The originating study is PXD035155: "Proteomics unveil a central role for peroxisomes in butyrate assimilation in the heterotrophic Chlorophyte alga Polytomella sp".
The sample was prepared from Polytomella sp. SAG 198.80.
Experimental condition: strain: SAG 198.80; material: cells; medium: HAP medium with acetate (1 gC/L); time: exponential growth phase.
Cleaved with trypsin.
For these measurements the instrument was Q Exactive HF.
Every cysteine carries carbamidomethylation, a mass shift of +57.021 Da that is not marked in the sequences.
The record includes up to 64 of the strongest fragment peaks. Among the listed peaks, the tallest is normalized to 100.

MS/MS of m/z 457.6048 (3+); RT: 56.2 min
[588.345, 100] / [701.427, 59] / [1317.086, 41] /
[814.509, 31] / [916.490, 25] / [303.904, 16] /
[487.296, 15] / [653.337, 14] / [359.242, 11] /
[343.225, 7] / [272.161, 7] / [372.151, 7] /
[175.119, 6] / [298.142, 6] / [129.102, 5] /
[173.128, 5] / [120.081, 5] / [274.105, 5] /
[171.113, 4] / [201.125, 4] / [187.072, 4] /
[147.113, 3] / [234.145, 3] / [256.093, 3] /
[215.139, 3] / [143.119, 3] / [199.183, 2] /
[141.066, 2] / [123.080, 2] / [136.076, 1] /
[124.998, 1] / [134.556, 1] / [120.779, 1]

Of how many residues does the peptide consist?
The peptide is 13 residues long.

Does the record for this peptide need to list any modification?
No modification to report.

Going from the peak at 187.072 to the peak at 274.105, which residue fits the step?
The gap amounts to 87.033; the matching residue is serine (S) at residue mass 87.032.

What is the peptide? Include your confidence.
1. ADSLAVLLTQAIR - high

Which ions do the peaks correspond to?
{"175.119": "y1 +R", "359.242": "y3 +AI", "487.296": "y4 +Q", "588.345": "y5 +T", "701.427": "y6 +L", "814.509": "y7 +L", "187.072": "b2 +AD", "274.105": "b3 +S", "256.093": "b3-H2O", "143.119": "int AV-CO", "171.113": "int AV", "173.128": "int SL-CO", "201.125": "int SL", "215.139": "int LT", "272.161": "int SLA"}

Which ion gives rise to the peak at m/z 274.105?
At m/z 274.105 the ion is b3, which denotes the first 3 residues (ADS), charge 1+.

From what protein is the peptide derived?
Small-subunit processome Utp12 domain-containing protein (PPAR00522_LOCUS9798, A0A7S0YFI3, Polytomella parva), residues 35 to 47.